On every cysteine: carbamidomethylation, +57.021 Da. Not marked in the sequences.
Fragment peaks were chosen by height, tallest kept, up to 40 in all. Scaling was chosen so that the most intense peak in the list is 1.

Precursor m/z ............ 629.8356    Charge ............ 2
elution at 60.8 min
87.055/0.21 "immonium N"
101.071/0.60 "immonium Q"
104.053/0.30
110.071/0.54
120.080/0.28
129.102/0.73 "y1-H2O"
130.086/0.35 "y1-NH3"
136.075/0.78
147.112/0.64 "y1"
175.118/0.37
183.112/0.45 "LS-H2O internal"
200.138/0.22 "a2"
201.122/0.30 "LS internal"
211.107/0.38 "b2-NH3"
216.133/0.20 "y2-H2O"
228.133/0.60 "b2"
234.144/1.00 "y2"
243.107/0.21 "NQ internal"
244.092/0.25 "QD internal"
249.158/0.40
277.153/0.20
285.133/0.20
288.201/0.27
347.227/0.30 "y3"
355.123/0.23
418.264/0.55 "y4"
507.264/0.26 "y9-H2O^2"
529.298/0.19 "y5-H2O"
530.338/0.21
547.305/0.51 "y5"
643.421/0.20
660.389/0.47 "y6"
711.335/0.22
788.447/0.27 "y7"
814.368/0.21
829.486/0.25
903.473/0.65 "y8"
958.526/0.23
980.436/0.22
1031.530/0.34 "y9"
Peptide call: LNQDQLEALSK
Estimated confidence: 0.99
Other candidates: none
Modified residues: none
Molecular formula: C53H91N15O20
Explained intensity: 65%
Cleavages seen: 9 of 10
Protein match: Cell cycle associated protein 1b (CAPRIN1, A0A671X9Y5)
Position in protein: 72-82
Protein's organism: Sparus aurata

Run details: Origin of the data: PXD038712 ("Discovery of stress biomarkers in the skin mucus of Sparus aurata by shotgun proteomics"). Taxonomy: Sparus aurata. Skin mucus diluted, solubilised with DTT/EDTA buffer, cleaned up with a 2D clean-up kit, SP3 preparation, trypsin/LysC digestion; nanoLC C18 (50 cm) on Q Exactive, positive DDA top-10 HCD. Peptides were generated by digestion with trypsin. These spectra were measured on Q Exactive.